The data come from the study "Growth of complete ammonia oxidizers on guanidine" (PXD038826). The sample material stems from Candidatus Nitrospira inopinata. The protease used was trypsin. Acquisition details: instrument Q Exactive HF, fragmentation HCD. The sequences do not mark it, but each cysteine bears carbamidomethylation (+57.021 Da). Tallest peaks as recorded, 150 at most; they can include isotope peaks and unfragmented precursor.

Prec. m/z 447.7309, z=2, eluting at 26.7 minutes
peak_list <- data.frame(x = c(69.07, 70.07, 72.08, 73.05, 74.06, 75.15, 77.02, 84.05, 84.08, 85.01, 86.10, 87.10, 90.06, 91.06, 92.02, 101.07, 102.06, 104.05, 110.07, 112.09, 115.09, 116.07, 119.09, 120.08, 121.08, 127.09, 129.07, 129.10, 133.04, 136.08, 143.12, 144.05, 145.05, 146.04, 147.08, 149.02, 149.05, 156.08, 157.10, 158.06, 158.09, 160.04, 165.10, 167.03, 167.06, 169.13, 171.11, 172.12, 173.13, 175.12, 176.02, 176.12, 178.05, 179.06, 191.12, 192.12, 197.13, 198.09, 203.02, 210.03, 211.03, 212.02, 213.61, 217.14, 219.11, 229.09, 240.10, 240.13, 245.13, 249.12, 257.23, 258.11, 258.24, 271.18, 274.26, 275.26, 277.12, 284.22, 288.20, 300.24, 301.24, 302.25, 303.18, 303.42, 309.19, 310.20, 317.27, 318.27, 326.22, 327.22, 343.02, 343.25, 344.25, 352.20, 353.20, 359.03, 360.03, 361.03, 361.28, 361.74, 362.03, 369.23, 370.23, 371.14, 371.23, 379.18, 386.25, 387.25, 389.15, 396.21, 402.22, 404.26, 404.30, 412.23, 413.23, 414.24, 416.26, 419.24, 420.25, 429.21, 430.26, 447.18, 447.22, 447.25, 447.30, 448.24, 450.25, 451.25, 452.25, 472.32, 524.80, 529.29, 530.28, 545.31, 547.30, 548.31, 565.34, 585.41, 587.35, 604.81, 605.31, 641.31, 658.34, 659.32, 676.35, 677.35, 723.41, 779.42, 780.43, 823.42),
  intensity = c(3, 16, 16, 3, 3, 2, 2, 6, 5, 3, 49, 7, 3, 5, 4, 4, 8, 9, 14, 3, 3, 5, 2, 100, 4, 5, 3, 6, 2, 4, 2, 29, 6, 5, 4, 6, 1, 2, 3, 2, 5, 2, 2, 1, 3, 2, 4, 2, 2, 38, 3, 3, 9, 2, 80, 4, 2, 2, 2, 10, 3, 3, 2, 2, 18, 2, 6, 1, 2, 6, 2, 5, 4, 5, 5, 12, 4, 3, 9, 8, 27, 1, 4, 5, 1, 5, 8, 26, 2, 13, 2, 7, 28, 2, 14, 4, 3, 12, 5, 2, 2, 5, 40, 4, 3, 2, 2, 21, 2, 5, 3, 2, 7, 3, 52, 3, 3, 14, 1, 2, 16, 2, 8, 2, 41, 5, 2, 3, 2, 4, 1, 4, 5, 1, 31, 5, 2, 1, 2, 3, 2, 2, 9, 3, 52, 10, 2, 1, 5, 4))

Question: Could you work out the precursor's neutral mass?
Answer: Take the m/z, subtract 1.00728, multiply what remains by 2, and you get 893.447 Da.

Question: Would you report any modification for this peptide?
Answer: No.

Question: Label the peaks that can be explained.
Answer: 175.12 y1, 288.20 y2, 419.24 y3, 547.30 y4, 676.35 y5, 823.42 y6, 219.11 b2, 158.09 y1-NH3, 271.18 y2-NH3, 402.22 y3-NH3, 529.29 y4-H2O, 530.28 y4-NH3, 658.34 y5-H2O, 659.32 y5-NH3, 191.12 a2, 217.14 ML-CO internal, 240.10 EQ-H2O internal, 245.13 ML internal, 249.12 FE-CO internal, 258.11 EQ internal, 277.12 FE internal, 371.14 EQM-H2O internal, 389.15 EQM internal, 84.05 imm. E-H2O, 86.10 imm. L/I, 101.07 imm. Q, 102.06 imm. E, 104.05 imm. M, 112.09 imm. R-NH3, 120.08 imm. F, 87.10 imm. L/I isotope, 121.08 imm. F isotope, 176.12 y1 isotope, 192.12 a2 isotope, 420.25 y3 isotope, 548.31 y4 isotope, 677.35 y5 isotope

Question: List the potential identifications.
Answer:
* AFEQMLR, 99%

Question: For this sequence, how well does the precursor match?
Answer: Computed m/z 447.7287, giving +4.8 ppm error.

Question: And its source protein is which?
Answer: Arginine biosynthesis bifunctional protein ArgJ (argJ, A0A0S4KVR0), residues 268 to 274.

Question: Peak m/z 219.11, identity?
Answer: The identity of the m/z 219.11 peak is b2: the first 2 residues (AF), charge 1+.